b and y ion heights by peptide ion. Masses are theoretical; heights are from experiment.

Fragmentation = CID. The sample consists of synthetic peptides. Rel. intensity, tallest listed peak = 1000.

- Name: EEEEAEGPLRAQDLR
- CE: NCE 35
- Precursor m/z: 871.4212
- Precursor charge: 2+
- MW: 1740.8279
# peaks
1612.792 2 (y14)
1567.724 39 (b14)
1483.750 1 (y13)
1454.639 1000 (b13)
1354.707 1 (y12)
1339.612 15 (b12)
1225.665 1 (y11)
1211.554 7 (b11)
1154.628 3 (y10)
1140.517 21 (b10)
1025.585 60 (y9)
984.416 4 (b9)
968.564 4 (y8)
871.511 1 (y7)
871.332 1 (b8)
806.900 95 (y14 2+)
774.279 4 (b7)
758.427 7 (y6)
742.379 118 (y13 2+)
717.257 13 (b6)
677.857 59 (y12 2+)
670.310 1 (b12 2+)
613.336 89 (y11 2+)
606.281 2 (b11 2+)
602.326 41 (y5)
588.215 3 (b5)
577.817 7 (y10 2+)
531.289 7 (y4)
513.296 162 (y9 2+)
484.785 1 (y8 2+)
436.259 2 (y7 2+)
403.230 10 (y3)
388.135 6 (b3)
288.203 667 (y2)
259.092 3 (b2)

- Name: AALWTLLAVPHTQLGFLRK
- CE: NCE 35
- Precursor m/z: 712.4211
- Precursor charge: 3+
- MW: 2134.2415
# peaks
1833.042 3 (b17)
1515.868 4 (b14)
1402.784 2 (b13)
1366.795 1 (y12)
1295.758 103 (y11)
1274.726 2 (b12)
1196.690 40 (y10)
1173.678 19 (b11)
1036.619 28 (b10)
1032.609 26 (y18 2+)
997.091 137 (y17 2+)
995.075 309 (b18 2+)
940.549 797 (y16 2+)
939.566 196 (b9)
861.531 117 (y7)
860.483 55 (b16 2+)
847.509 739 (y15 2+)
840.498 302 (b8)
796.985 705 (y14 2+)
786.948 63 (b15 2+)
769.461 305 (b7)
758.438 37 (b14 2+)
740.443 922 (y13 2+)
733.472 80 (y6)
701.896 156 (b13 2+)
683.901 786 (y12 2+)
656.377 287 (b6)
648.383 1000 (y11 2+)
620.388 212 (y5)
598.849 302 (y10 2+)
587.343 174 (b11 2+)
563.366 51 (y4)
550.322 64 (y9 2+)
543.293 89 (b5)
481.793 42 (y8 2+)
442.245 124 (b4)
431.269 31 (y7 2+)
416.298 37 (y3)
367.240 29 (y6 2+)
310.698 20 (y5 2+)
303.214 27 (y2)
282.187 16 (y4 2+)
256.166 52 (b3)

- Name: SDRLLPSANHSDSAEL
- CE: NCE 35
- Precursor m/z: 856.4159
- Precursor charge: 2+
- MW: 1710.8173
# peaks
1509.766 3 (y14)
1451.687 13 (b14)
1380.650 9 (b13)
1353.664 12 (y13)
1293.618 40 (b12)
1240.580 30 (y12)
1178.591 42 (b11)
1127.496 434 (y11)
1091.559 132 (b10)
1030.444 38 (y10)
954.500 100 (b9)
943.412 41 (y9)
872.374 81 (y8)
840.457 261 (b8)
790.869 1000 (b15 2+)
769.420 79 (b7)
758.332 106 (y7)
755.386 185 (y14 2+)
726.347 334 (b14 2+)
690.829 171 (b13 2+)
682.388 119 (b6)
677.336 42 (y13 2+)
647.313 265 (b12 2+)
621.273 38 (y6)
589.799 97 (b11 2+)
585.336 575 (b5)
564.252 19 (y11 2+)
546.283 54 (b10 2+)
534.241 11 (y5)
477.754 3 (b9 2+)
472.251 76 (b4)
472.209 76 (y9 2+)
419.214 20 (y4)
359.167 48 (b3)
332.182 5 (y3)
261.145 1 (y2)

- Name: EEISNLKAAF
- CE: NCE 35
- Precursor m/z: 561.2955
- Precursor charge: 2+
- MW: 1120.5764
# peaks
992.541 3 (y9)
956.505 647 (b9)
885.468 150 (b8)
863.499 429 (y8)
814.430 85 (b7)
750.414 931 (y7)
686.336 173 (b6)
663.382 331 (y6)
573.251 28 (b5)
549.340 463 (y5)
496.774 11 (y9 2+)
478.756 326 (b9 2+)
459.209 32 (b4)
443.237 80 (b8 2+)
436.255 1000 (y4)
432.253 259 (y8 2+)
407.719 7 (b7 2+)
375.711 11 (y7 2+)
372.177 126 (b3)
332.195 1 (y6 2+)
308.160 119 (y3)
275.173 1 (y5 2+)
259.092 242 (b2)
237.123 230 (y2)
166.086 391 (y1)

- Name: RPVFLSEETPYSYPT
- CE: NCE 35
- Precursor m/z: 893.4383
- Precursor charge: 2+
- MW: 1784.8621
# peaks
1666.811 1 (b14)
1569.758 1000 (b13)
1532.716 4 (y13)
1433.647 6 (y12)
1406.695 201 (b12)
1319.663 141 (b11)
1286.579 13 (y11)
1173.495 32 (y10)
1156.600 6 (b10)
1086.463 14 (y9)
1059.547 478 (b9)
958.499 95 (b8)
957.420 18 (y8)
833.909 665 (b14 2+)
829.457 93 (b7)
828.377 108 (y7)
727.330 373 (y6)
700.414 33 (b6)
660.335 97 (b11 2+)
630.277 17 (y5)
613.382 59 (b5)
530.277 11 (b9 2+)
500.298 24 (b4)
479.753 4 (b8 2+)
467.214 21 (y4)
415.232 2 (b7 2+)
380.182 90 (y3)
353.230 14 (b3)
254.161 1 (b2)

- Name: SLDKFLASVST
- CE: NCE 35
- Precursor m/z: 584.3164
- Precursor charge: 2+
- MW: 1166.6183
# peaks
1080.594 1 (y10)
1048.567 100 (b10)
967.509 189 (y9)
961.535 1000 (b9)
862.467 272 (b8)
852.483 31 (y8)
775.435 792 (b7)
724.388 70 (y7)
704.398 735 (b6)
591.314 42 (b5)
577.319 25 (y6)
540.800 43 (y10 2+)
524.787 802 (b10 2+)
484.258 14 (y9 2+)
481.271 195 (b9 2+)
464.235 435 (y5)
444.245 85 (b4)
431.737 35 (b8 2+)
393.198 289 (y4)
388.221 4 (b7 2+)
352.703 2 (b6 2+)
316.150 26 (b3)
306.166 64 (y3)
296.160 2 (b5 2+)
207.098 343 (y2)
201.123 54 (b2)

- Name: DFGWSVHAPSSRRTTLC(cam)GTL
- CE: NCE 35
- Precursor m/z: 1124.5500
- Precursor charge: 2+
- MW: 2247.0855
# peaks
1958.929 1 (b17)
1742.897 1 (y16)
1685.814 1 (b15)
1655.865 1 (y15)
1584.767 1 (b14)
1556.796 1 (y14)
1483.719 2 (b13)
1419.737 9 (y13)
1348.700 15 (y12)
1327.618 7 (b12)
1251.647 3 (y11)
1171.517 3 (b11)
1164.615 3 (y10)
1077.583 8 (y9)
1067.036 1000 (y19 2+)
1059.003 166 (b19 2+)
1008.479 12 (b18 2+)
997.453 3 (b9)
993.502 51 (y18 2+)
979.968 13 (b17 2+)
964.992 8 (y17 2+)
921.482 23 (y8)
900.400 45 (b8)
843.411 9 (b15 2+)
829.363 32 (b7)
828.436 18 (y15 2+)
778.902 25 (y14 2+)
765.381 5 (y7)
742.363 10 (b13 2+)
710.372 8 (y13 2+)
692.304 5 (b6)
664.333 4 (y6)
664.313 4 (b12 2+)
626.327 1 (y11 2+)
593.235 5 (b5)
586.262 1 (b11 2+)
563.286 3 (y5)
506.203 4 (b4)
450.202 3 (y4)
320.124 1 (b3)

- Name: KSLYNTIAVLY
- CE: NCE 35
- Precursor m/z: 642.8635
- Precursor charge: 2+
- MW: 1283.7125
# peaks
1156.625 1 (y10)
1103.646 251 (b10)
1069.593 28 (y9)
990.562 509 (b9)
956.509 33 (y8)
891.493 66 (b8)
820.456 59 (b7)
793.445 17 (y7)
707.372 24 (b6)
679.403 16 (y6)
606.325 52 (b5)
578.355 28 (y5)
552.327 1000 (b10 2+)
495.785 290 (b9 2+)
492.282 37 (b4)
465.271 30 (y4)
446.250 23 (b8 2+)
394.234 40 (y3)
354.190 6 (b6 2+)
329.218 34 (b3)
295.165 233 (y2)
216.134 6 (b2)
182.081 28 (y1)